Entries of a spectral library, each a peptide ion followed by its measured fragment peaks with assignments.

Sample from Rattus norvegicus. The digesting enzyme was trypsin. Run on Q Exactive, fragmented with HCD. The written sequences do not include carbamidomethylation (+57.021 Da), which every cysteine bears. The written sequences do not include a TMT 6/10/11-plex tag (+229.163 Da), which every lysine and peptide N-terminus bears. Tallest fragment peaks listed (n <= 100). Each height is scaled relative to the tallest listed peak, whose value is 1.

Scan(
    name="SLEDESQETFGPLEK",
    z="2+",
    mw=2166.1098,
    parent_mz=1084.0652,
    peaks=[(110.072, 0.03), (120.081, 0.03, "immonium F"), (120.503, 0.09), (120.508, 0.03), (123.655, 0.02), (155.082, 0.02, "int GP"), (157.380, 0.02), (158.963, 0.02), (173.150, 0.03), (175.119, 0.02), (175.156, 0.02), (176.160, 0.09), (183.149, 0.02, "int PL-CO"), (186.153, 0.05), (188.160, 0.03), (211.144, 0.02, "int PL"), (230.170, 1.00, "whole tag"), (248.181, 0.03), (248.912, 0.02), (268.167, 0.02, "int GPL"), (289.208, 0.06, "a(1)"), (299.191, 0.02), (313.245, 0.02), (317.202, 0.33, "b(1)"), (317.218, 0.02), (359.249, 0.02, "y(1)-NH3"), (376.276, 0.63, "y(1)"), (380.436, 0.02), (400.275, 0.02), (400.300, 0.04), (400.496, 0.03), (400.545, 0.10), (400.574, 0.07), (400.596, 0.03), (400.635, 0.02), (400.834, 0.03), (402.292, 0.10, "a(2)"), (412.277, 0.02, "b(2)-H2O"), (430.286, 0.21, "b(2)"), (463.464, 0.02), (486.524, 0.02), (505.319, 0.25, "y(2)"), (529.670, 0.02), (531.337, 0.07, "a(3)"), (559.329, 0.32, "b(3)"), (602.371, 0.03), (618.401, 0.02, "y(3)"), (674.355, 0.61, "b(4)"), (715.455, 0.38, "y(4)"), (772.476, 0.47, "y(5)"), (775.405, 0.06, "a(5)"), (803.398, 0.22, "b(5)"), (862.437, 0.03, "a(6)"), (872.426, 0.02, "b(6)-H2O"), (873.421, 0.02), (890.425, 0.12, "b(6)"), (908.452, 0.03), (919.543, 0.20, "y(6)"), (969.102, 0.02), (991.493, 0.03), (1000.480, 0.04, "b(7)-H2O"), (1018.491, 0.15, "b(7)"), (1020.601, 0.14, "y(7)"), (1021.599, 0.15, "y(7) 13C"), (1052.541, 0.03), (1061.565, 0.03), (1075.555, 0.29, "precursor-NH3 2+"), (1120.537, 0.04), (1147.532, 0.19, "b(8)"), (1148.532, 0.22, "b(8) 13C"), (1149.635, 0.03, "y(8)"), (1150.630, 0.13), (1205.560, 0.03), (1220.579, 0.03, "a(9)"), (1230.570, 0.03, "b(9)-H2O"), (1231.571, 0.09), (1248.578, 0.11, "b(9)"), (1249.582, 0.15, "b(9) 13C"), (1277.697, 0.04, "y(9)"), (1278.698, 0.08), (1364.726, 0.03, "y(10)"), (1365.729, 0.10), (1367.650, 0.03, "a(10)"), (1368.651, 0.07), (1378.641, 0.10), (1395.649, 0.07, "b(10)"), (1396.649, 0.13, "b(10) 13C"), (1452.667, 0.07, "b(11)"), (1453.675, 0.13), (1493.765, 0.04, "y(11)"), (1494.768, 0.13), (1609.789, 0.08), (1660.950, 0.02), (1663.795, 0.03), (1737.830, 0.02, "y(13)"), (1792.845, 0.11), (1851.917, 0.03), (1995.982, 0.02), (2009.998, 0.10), (2012.998, 0.13)]
)
Estimated probability: 99%